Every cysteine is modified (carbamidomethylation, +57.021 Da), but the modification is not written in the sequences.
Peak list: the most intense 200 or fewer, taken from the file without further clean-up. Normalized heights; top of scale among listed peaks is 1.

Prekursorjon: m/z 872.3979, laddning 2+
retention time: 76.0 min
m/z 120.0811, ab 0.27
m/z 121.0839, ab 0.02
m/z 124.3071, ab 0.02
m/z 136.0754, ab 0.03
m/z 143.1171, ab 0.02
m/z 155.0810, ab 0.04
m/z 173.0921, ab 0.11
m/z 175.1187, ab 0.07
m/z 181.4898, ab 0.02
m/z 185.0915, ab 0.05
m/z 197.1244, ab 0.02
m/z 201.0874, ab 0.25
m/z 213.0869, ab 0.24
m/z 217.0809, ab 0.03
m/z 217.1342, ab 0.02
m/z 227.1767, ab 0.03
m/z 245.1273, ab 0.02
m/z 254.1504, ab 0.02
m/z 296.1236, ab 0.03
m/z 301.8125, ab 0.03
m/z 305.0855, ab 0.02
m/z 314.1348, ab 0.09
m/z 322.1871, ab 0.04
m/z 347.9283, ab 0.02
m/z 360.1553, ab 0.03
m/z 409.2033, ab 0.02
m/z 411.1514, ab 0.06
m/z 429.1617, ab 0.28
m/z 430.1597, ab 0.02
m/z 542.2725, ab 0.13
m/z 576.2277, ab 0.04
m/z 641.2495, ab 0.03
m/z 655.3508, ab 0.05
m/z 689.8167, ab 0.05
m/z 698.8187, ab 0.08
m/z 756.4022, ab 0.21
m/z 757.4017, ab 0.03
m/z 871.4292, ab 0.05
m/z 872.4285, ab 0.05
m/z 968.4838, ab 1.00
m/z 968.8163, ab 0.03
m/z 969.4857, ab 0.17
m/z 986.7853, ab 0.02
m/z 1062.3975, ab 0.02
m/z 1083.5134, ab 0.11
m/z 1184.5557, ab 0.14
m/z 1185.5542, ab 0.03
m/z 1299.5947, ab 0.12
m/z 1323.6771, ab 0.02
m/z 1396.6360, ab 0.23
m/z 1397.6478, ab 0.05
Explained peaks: 175.1187 [y1], 322.1871 [y2], 542.2725 [y4], 655.3508 [y5], 756.4022 [y6], 968.4838 [y8], 1083.5134 [y9], 1184.5557 [y10], 1299.5947 [y11], 1396.6360 [y12], 698.8187 [y12^2+], 201.0874 [b2], 689.8167 [y12-H2O^2+], 173.0921 [a2], 185.0915 [PD-CO internal], 213.0869 [PD internal], 217.0809 [DT internal], 217.1342 [FP-CO internal], 245.1273 [FP internal], 296.1236 [PDT-H2O internal], 314.1348 [PDT internal], 360.1553 [FPD internal], 429.1617 [PDTD internal], 120.0811 [imm F], 136.0754 [imm Y], 121.0839 [imm F 13C], 757.4017 [y6 13C], 969.4857 [y8 13C], 1185.5542 [y10 13C], 1397.6478 [y12 13C]
Rank 1: AEFPDTDPDTLGYFR [very strong]
Elemental formula: C79H110N18O27 | Precursor mass error: +1.4 ppm | Explained intensity: 87% | Cleavages seen: 11 of 14 | Protein: Retinol dehydrogenase (Rdh8, D3Z6W3) | Protein positions: 204-218 | Species: Mus musculus | Neutral mass: 1742.781 Da | Residues whose order the peaks leave open: A1-E2, P8-D9, G12-Y13

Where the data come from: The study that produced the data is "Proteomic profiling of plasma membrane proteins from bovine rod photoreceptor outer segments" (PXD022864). The study's record names Bos taurus and Mus musculus. Sample conditions: material: retina serial section; section number: 3. The protease used was trypsin. Instrument: Q Exactive HF, HCD.